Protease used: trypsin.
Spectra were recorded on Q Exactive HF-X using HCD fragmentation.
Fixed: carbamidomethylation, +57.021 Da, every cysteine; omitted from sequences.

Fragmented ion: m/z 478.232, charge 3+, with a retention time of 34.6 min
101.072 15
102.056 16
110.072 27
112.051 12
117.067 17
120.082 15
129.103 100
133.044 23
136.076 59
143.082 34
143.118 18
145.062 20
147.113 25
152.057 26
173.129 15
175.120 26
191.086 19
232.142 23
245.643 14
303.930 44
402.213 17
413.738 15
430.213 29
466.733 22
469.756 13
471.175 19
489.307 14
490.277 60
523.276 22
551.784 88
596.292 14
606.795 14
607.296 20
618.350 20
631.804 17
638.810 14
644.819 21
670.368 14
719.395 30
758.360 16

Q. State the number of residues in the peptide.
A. It contains 13 residues.

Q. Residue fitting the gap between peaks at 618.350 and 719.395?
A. For a gap of 101.045, the match is threonine (T), with residue mass 101.048.

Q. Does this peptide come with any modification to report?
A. No modification to report.

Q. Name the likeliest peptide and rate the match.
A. SGPDEEVTEDKVK, near certain

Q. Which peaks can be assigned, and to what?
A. immonium E (102.056), a2 (117.067), y1-H2O (129.103), b2 (145.062), y1 (147.113), y11^3 (430.213), y4 (489.307), y10^2 (596.292), y5 (618.350), y11^2 (644.819), y6 (719.395)